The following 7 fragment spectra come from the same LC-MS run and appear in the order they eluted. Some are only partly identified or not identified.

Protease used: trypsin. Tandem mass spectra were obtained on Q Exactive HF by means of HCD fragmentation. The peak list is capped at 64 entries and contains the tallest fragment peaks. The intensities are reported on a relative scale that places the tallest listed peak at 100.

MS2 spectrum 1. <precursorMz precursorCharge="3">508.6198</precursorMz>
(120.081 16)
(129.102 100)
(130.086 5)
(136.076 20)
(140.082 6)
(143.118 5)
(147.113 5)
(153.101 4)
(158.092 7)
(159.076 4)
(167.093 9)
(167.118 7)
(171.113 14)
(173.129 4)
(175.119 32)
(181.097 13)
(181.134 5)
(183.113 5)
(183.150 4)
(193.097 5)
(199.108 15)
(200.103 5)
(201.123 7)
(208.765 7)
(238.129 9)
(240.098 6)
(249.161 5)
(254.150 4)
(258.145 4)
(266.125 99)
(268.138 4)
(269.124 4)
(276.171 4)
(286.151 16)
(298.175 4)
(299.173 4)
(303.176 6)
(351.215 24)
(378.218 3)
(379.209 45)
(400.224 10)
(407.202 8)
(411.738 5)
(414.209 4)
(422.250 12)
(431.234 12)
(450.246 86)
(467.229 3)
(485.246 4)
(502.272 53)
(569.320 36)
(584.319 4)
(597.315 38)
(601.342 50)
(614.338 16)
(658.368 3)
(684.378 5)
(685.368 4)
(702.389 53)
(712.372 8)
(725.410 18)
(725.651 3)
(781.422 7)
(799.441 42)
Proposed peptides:
1) (+57.02)-AHIAFKPTVAQQR (75%)
Labelled peaks:
  120.081 immonium F
  143.118 VA-CO internal
  158.092 y1-NH3
  171.113 VA internal
  173.129 TV-CO internal
  175.119 y1
  181.097 PT-H2O internal
  183.113 TV-H2O internal
  199.108 PT internal
  200.103 AQ internal
  201.123 TV internal
  238.129 a2
  266.125 b2
  276.171 FK internal
  286.151 y2-NH3
  298.175 PTV internal
  299.173 VAQ internal
  303.176 y2
  351.215 a3
  379.209 b3
  400.224 y7^2
  411.738 b7^2
  414.209 y3-NH3
  422.250 a4
  431.234 y3
  450.246 b4
  485.246 y4-NH3
  502.272 y4
  569.320 a5
  584.319 y5-NH3
  597.315 b5
  601.342 y5
  684.378 y6-H2O
  685.368 y6-NH3
  702.389 y6
  725.410 b6
  781.422 y7-H2O
  799.441 y7

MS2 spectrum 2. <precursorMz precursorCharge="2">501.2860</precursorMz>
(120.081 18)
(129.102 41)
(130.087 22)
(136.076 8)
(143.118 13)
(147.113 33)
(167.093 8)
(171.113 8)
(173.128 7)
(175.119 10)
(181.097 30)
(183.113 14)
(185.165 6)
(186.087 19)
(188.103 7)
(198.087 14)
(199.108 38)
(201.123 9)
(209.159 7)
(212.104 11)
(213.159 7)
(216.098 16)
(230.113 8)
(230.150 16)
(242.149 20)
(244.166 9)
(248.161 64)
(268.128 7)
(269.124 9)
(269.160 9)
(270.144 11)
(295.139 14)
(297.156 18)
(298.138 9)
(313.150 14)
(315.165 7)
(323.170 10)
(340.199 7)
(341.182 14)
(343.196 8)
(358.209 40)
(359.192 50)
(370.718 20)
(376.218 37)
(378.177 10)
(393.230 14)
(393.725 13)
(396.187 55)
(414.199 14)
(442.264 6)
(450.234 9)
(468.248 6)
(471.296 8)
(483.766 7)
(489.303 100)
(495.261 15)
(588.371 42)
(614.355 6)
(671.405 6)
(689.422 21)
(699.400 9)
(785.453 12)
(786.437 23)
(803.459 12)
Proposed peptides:
1) (+27.99)-VANTVIQTK (90%)
Elemental formula: C43H76N12O15
Precursor error: +2.1 ppm
Order taken from the database: V1-A2
Labelled peaks:
  129.102 y1-H2O
  130.087 y1-NH3
  147.113 y1
  171.113 a2
  173.128 TV-CO internal
  181.097 b2-H2O
  183.113 TV-H2O internal
  185.165 VI-CO internal
  186.087 AN internal
  188.103 NT-CO internal
  198.087 NT-H2O internal
  199.108 b2
  201.123 TV internal
  212.104 QT-H2O internal
  213.159 VI internal
  216.098 NT internal
  230.113 QT internal
  230.150 y2-H2O
  242.149 IQ internal
  248.161 y2
  295.139 b3-H2O
  297.156 NTV-H2O internal
  313.150 b3
  315.165 NTV internal
  343.196 IQT internal
  358.209 y3-H2O
  359.192 y3-NH3
  376.218 y3
  393.230 y7-H2O^2
  393.725 y7-NH3^2
  396.187 b4-H2O
  414.199 b4
  442.264 TVIQ internal
  471.296 y4-H2O
  489.303 y4
  495.261 b5-H2O
  588.371 y5
  671.405 y6-H2O
  689.422 y6
  785.453 y7-H2O
  786.437 y7-NH3
  803.459 y7

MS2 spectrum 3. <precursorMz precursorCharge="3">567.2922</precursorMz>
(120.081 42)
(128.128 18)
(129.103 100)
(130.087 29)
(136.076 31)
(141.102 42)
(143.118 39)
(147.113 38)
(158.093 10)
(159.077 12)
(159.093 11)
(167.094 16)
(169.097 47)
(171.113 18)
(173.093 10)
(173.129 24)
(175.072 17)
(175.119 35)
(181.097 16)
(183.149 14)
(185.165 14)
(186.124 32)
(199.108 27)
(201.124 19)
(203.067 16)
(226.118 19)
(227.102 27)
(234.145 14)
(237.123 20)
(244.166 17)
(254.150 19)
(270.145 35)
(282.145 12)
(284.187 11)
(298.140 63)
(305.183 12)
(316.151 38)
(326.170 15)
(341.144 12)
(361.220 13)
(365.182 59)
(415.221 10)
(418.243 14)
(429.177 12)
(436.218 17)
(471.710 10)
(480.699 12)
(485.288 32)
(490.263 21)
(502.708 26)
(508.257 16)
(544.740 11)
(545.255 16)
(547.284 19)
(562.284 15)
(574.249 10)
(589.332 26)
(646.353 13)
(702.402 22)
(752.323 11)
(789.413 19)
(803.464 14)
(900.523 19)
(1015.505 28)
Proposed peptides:
1) DSLVPATPENIQEASK with an M+1 precursor (99%)
Elemental formula: C72H119N19O28
Order taken from the database: D1-S2, P5-T7, P8-E9, N10-I11, Q12-E13
Labelled peaks:
  129.103 y1-H2O
  130.087 y1-NH3
  147.113 y1
  175.072 a2
  203.067 b2
  234.145 y2
  270.145 PAT internal
  298.140 b3-H2O
  305.183 y3
  316.151 b3
  341.144 PEN internal
  415.221 b4
  508.257 y9^2
  545.255 y5-NH3
  562.284 y5
  789.413 y7
  1015.505 y9

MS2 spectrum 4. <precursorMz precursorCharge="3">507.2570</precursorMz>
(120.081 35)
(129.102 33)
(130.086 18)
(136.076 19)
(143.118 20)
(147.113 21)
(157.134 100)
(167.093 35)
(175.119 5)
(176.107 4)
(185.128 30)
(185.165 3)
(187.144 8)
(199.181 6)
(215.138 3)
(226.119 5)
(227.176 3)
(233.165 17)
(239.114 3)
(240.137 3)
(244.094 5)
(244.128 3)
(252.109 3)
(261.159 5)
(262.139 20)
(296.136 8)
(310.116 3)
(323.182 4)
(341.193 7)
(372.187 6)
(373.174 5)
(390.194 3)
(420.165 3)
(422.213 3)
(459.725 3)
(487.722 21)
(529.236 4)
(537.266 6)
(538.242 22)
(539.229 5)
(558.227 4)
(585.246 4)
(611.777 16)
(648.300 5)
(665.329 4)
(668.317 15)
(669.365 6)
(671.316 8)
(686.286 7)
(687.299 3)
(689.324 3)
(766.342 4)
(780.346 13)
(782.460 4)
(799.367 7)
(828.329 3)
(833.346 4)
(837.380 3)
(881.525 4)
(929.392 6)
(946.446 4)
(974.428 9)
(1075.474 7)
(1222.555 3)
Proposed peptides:
1) ALLFTH(+57.02)DQFQDK (65%)
2) ALLFTHD(+57.02)QFQDK (10%)
Labelled peaks for the leading candidate:
  120.081 immonium F
  129.102 y1-H2O
  130.086 y1-NH3
  147.113 y1
  157.134 a2
  185.128 b2
  199.181 LL-CO internal
  227.176 LL internal
  233.165 LF-CO internal
  244.094 DQ internal
  244.128 y2-H2O
  261.159 LF internal
  262.139 y2
  296.136 TH(+57.02) internal
  310.116 H(+57.02)D internal
  372.187 y3-H2O
  373.174 y3-NH3
  390.194 y3
  487.722 y7^2
  529.236 y8-H2O^2
  537.266 y4
  538.242 y8^2
  558.227 FTH(+57.02)D internal
  611.777 y9^2
  648.300 y5-NH3
  665.329 y5
  668.317 y10^2
  780.346 y6
  974.428 y7
  1075.474 y8
  1222.555 y9

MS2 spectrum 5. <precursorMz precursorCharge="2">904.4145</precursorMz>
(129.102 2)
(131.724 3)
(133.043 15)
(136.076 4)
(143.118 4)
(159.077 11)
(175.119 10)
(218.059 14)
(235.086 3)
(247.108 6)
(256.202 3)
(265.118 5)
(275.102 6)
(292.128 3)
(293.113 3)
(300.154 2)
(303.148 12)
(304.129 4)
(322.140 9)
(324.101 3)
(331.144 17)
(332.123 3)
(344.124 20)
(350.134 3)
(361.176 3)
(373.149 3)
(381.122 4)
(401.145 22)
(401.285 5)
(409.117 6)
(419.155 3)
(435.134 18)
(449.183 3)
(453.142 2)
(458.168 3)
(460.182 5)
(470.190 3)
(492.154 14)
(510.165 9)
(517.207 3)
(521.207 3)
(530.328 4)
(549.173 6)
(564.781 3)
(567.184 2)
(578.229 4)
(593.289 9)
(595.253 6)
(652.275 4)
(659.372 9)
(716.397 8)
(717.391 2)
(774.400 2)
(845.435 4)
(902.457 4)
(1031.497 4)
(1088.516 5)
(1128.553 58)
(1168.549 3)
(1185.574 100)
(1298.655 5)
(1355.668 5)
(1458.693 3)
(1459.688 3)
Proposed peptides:
1) EYC(+57.02)GIPGE(+57.02)ADEELLR (65%)
Labelled peaks:
  133.043 immonium C(cam)
  136.076 immonium Y
  175.119 y1
  218.059 C(+57.02)G internal
  265.118 a2
  275.102 b2-H2O
  293.113 b2
  324.101 YC(+57.02) internal
  331.144 C(+57.02)GI internal
  381.122 YC(+57.02)G internal
  401.285 y3
  435.134 b3-H2O
  453.142 b3
  492.154 b4-H2O
  510.165 b4
  530.328 y4
  593.289 y10^2
  659.372 y5
  774.400 y6
  845.435 y7
  1031.497 y8
  1088.516 y9
  1168.549 y10-NH3
  1185.574 y10
  1298.655 y11
  1355.668 y12

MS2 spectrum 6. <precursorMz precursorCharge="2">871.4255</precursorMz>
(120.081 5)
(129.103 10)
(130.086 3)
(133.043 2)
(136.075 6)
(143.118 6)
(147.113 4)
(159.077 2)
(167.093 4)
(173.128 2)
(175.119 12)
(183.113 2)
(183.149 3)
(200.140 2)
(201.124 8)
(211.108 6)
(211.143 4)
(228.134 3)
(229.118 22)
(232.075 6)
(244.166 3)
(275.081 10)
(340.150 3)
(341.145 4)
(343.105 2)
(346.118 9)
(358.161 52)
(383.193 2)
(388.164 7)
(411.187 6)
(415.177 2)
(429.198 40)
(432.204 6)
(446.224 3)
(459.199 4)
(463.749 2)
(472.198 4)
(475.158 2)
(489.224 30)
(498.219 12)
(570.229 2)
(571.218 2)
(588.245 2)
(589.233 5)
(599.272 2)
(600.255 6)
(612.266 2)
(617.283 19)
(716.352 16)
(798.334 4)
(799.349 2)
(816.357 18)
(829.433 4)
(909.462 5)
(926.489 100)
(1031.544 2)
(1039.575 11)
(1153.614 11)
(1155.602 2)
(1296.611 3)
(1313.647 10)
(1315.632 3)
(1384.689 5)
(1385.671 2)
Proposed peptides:
1) (+27.99)-TVEAC(+57.02)NLPIVQGPC(+57.02)R (90%)
Elemental formula: C72H120N22O24S2
Precursor error: +4.4 ppm
Order taken from the database: T1-V2, P13-C14
Labelled peaks:
  133.043 immonium C(cam)
  175.119 y1
  183.149 LP-CO internal
  200.140 NL-CO internal
  201.124 a2
  211.108 b2-H2O
  211.143 LP internal
  228.134 NL internal
  229.118 b2
  232.075 AC(+57.02) internal
  275.081 C(+57.02)N internal
  340.150 b3-H2O
  346.118 AC(+57.02)N internal
  358.161 b3
  388.164 C(+57.02)NL internal
  411.187 b4-H2O
  415.177 y3-NH3
  429.198 b4
  432.204 y3
  463.749 y8^2
  472.198 y4-NH3
  475.158 EAC(+57.02)N internal
  489.224 y4
  571.218 b5-H2O
  589.233 b5
  600.255 y5-NH3
  617.283 y5
  716.352 y6
  816.357 b7
  829.433 y7
  909.462 y8-NH3
  926.489 y8
  1039.575 y9
  1153.614 y10
  1296.611 y11-NH3
  1313.647 y11
  1384.689 y12

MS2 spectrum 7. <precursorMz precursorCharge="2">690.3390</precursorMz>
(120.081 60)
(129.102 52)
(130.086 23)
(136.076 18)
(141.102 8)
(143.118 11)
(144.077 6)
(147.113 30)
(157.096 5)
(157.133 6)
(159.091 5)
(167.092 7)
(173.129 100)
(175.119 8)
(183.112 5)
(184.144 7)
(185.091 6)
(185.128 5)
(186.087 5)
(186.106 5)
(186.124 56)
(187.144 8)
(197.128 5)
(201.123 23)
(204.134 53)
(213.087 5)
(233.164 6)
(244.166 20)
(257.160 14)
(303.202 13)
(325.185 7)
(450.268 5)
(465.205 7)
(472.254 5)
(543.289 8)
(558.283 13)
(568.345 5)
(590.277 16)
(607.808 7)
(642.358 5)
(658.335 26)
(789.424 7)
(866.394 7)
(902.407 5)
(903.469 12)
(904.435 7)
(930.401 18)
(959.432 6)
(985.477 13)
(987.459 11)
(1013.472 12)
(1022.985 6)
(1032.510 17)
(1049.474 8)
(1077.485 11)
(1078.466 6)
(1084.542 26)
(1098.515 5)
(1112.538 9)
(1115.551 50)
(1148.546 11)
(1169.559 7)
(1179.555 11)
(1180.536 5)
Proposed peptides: none found